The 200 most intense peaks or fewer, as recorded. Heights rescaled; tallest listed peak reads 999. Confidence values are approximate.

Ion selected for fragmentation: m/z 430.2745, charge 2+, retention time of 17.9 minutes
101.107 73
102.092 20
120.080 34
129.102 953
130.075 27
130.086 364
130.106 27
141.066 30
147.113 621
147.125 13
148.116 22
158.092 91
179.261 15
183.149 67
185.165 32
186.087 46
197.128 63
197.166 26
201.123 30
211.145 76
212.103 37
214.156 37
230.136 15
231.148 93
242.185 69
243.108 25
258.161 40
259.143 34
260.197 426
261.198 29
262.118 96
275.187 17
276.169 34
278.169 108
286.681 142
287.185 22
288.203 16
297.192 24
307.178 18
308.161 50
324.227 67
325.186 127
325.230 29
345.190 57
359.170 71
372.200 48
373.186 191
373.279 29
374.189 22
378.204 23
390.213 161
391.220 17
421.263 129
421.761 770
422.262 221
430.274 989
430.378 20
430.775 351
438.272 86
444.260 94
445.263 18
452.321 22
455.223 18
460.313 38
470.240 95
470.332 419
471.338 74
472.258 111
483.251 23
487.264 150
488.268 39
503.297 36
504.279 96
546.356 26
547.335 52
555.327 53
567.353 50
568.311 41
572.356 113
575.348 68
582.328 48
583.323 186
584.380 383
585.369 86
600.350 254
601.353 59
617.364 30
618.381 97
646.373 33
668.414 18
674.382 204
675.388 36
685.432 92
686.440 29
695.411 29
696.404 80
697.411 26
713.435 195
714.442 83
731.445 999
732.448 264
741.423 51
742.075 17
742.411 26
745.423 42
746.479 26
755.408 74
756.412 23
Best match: KFNPILK (almost certain)
Formula: C42H70N10O9 | Precursor mass error: +2.0 ppm | Bond coverage: 6 of 6 | Precursor neutral mass: 858.534 Da | Order not fixed by the main ion series: none
Fragment annotation: 101.11 a1, 120.08 F immonium, 129.10 y1-H2O, 130.09 y1-NH3, 130.11 y1-H2O iso1, 147.11 y1, 148.12 y1 iso1, 183.15 internal-PI-CO, 211.15 internal-PI, 212.10 internal-NP, 242.19 y2-H2O, 258.16 b2-H2O, 259.14 b2-NH3, 260.20 y2, 261.20 y2 iso1, 262.12 internal-FN, 276.17 b2, 324.23 internal-PIL, 325.19 internal-NPI, 325.23 internal-PIL iso1, 359.17 internal-FNP, 372.20 b3-H2O, 373.19 b3-NH3, 373.28 y3, 374.19 b3-NH3 iso1, 390.21 b3, 391.22 b3 iso1, 421.76 prec-NH3^2, 422.26 prec-NH3^2 iso1, 430.27 prec^2, 430.78 prec^2 iso1, 438.27 internal-NPIL, 452.32 y4-H2O, 470.24 b4-NH3, 470.33 y4, 471.34 y4 iso1, 472.26 internal-FNPI, 487.26 b4, 488.27 b4 iso1, 567.35 y5-NH3, 572.36 a5, 583.32 b5-NH3, 584.38 y5, 600.35 b5, 601.35 b5 iso1, 696.40 b6-NH3, 697.41 b6-NH3 iso1, 713.44 b6, 714.44 b6 iso1, 731.45 y6, 732.45 y6 iso1

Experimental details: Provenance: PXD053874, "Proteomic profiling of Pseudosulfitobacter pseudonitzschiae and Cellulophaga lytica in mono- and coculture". Organisms in this study: Cellulophaga lytica and Pseudosulfitobacter pseudonitzschiae. Experimental condition: material: cells from agar colonies; medium: RMAR agar (1.2% agar). Proteins were cut into peptides with trypsin. The peptide ions were fragmented by HCD; the mass spectrometer was Orbitrap Exploris 480.